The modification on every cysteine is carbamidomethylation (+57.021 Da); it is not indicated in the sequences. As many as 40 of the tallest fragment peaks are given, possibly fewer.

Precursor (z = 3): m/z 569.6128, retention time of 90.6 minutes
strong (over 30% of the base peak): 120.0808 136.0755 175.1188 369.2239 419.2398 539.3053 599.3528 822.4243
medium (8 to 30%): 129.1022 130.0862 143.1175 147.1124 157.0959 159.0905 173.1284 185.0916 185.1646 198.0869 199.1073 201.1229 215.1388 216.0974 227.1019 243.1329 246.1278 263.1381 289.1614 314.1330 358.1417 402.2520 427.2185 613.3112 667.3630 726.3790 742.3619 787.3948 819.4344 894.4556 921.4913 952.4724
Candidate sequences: {"ADPSELAAPELEDPPR": 0.90}
Theoretical neutral mass: 1705.8159 Da
Mass error: +0.4 ppm
Matched intensity: 23%
Protein: Calcium uptake protein 3, mitochondrial (Micu3, Q9CTY5)
Taxon: Mus musculus
Observed mass: 1705.817 Da
Order not shown by the fragments: A1-A8, P9-E10, L11-D13
Matched peaks: 175.1188 y1 | 314.1330 PSE internal | 369.2239 y3 | 427.2185 PSEL internal | 726.3790 y6 | 952.4724 y8

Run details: Sample origin: Mus musculus. Sample conditions: genotype: wild type. The digestion used trypsin. Fragmentation was carried out by HCD, with Q Exactive Plus as the instrument.